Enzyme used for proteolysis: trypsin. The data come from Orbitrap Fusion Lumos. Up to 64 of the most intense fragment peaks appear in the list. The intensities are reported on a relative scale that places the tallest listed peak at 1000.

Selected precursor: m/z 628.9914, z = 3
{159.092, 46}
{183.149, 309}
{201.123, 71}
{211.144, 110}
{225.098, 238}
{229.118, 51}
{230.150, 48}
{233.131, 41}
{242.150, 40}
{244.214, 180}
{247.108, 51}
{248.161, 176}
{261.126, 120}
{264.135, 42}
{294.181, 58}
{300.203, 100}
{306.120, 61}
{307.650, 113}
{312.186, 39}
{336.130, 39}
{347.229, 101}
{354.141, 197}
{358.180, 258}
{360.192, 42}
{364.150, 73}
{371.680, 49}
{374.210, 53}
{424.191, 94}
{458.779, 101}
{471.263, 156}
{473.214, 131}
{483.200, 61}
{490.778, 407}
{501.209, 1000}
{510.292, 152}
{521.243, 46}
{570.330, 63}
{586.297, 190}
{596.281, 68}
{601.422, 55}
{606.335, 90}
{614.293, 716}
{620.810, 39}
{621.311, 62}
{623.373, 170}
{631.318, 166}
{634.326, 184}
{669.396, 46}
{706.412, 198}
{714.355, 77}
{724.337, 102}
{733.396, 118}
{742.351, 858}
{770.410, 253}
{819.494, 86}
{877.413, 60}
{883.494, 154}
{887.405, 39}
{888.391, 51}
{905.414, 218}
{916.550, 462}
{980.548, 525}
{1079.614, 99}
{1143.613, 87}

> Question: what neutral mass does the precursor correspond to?
First m/z − 1.00728, then × 3: 1883.952 Da.

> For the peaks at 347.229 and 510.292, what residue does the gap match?
The match is tyrosine (Y): gap 163.063, residue mass 163.063.

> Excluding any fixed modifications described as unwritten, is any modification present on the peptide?
Yes. Mods: oxidation on M10.

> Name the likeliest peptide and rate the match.
HSEFIQYPIM[Oxidation]LYVTK
Confidence: firm, 99%
Lower-ranked matches: none

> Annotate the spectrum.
{"int(PI-CO)": 183.15, "int(VT)": 201.12, "int(PI)": 211.14, "b2+": 225.10, "y2-H2O+": 230.15, "int(IM[Oxidation]-CO)": 233.13, "int(IQ)": 242.15, "y2+": 248.16, "int(IM[Oxidation])": 261.13, "b5++": 307.65, "b3-H2O+": 336.13, "y3+": 347.23, "b3+": 354.14, "int(PIM[Oxidation])": 358.18, "int(SEF)": 364.15, "b6++": 371.68, "int(YPI)": 374.21, "int(M[Oxidation]LY)": 424.19, "y8-CH4SO++": 458.78, "int(PIM[Oxidation]L)": 471.26, "a4+": 473.21, "b4-H2O+": 483.20, "y8++": 490.78, "b4+": 501.21, "y4+": 510.29, "int(YPIM[Oxidation])": 521.24, "a5+": 586.30, "b5-H2O+": 596.28, "b5+": 614.29, "y5+": 623.37, "int(PIM[Oxidation]LY)": 634.33, "y6-CH4SO+": 706.41, "a6+": 714.36, "b6-H2O+": 724.34, "int(PIM[Oxidation]LYV)": 733.40, "b6+": 742.35, "y6+": 770.41, "y7-CH4SO+": 819.49, "y7+": 883.49, "b7-H2O+": 887.41, "b7-NH3+": 888.39, "b7+": 905.41, "y8-CH4SO+": 916.55, "y8+": 980.55, "y9-CH4SO+": 1079.61, "y9+": 1143.61}

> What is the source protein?
Heat shock protein 90, putative (EHI_102270, C4MBP1), residues 209 to 223; it is shared, with other genes numbering 1.

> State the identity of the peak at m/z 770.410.
It is y6+ at m/z 770.410: the last 6 residues (MLYVTK), charge 1+.

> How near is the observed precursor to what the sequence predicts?
Computed m/z 628.9903, giving +1.7 ppm error.